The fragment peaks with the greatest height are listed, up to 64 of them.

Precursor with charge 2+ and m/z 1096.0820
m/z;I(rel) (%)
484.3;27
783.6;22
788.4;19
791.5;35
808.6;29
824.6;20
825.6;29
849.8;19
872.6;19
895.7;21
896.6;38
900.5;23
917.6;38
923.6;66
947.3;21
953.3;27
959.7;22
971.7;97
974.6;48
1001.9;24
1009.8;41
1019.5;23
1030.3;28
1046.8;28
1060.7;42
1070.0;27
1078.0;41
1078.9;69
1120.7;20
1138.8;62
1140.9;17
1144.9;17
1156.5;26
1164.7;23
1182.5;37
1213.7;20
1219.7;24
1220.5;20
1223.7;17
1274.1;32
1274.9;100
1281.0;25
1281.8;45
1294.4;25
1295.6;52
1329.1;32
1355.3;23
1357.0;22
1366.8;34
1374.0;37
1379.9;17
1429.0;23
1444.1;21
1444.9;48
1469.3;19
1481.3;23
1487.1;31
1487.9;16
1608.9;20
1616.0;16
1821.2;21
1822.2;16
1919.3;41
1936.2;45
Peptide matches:
- NEGFQELVK(+8.01)EIANQVLDTK(+8.01) - 0.99
Modified residues: a heavy SILAC label on K9 and a heavy SILAC label on K19 | Elemental formula: C83[13C]12H155N21[15N]4O33 | Matched intensity: 43% | Bonds covered: 14 of 18 | Source protein: Elongation factor Ts (tsf, P64054) | Residues: 86-104 | Species: Staphylococcus aureus
Annotated peaks: {"484.3": "y4", "825.6": "y7 +NQV", "896.6": "y8 +A", "1009.8": "y9 +I", "1138.8": "y10 +E", "1274.9": "y11 +K(+8.01)", "1374.0": "y12 +V", "1487.1": "y13 +L", "1616.0": "y14 +E", "872.6": "y15^2 +Q", "974.6": "y17^2 +GF", "917.6": "b8", "1182.5": "b10 +K(+8.01)E", "1295.6": "b11 +I", "1366.8": "b12 +A", "1608.9": "b14 +NQ", "1821.2": "b16 +VL", "1936.2": "b17 +D", "1120.7": "y10-H2O", "1357.0": "y12-NH3", "1030.3": "y18-H2O^2", "900.5": "b8-NH3", "1164.7": "b10-H2O", "808.6": "y7-NH3 or y14^2", "1822.2": "b16+i"}

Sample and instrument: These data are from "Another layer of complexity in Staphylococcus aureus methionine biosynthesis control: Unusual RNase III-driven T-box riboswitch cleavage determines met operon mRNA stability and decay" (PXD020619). The sample material stems from Staphylococcus aureus subsp. aureus str. Newman. Conditions of this sample: strain: Newman; material: cells; medium: chemically defined medium without methionine; treatment: methionine addition after methionine deprivation; dose: 10 mM methionine. Proteins were proteolysed with trypsin. Expect fragment mass errors of up to 0.5 m/z.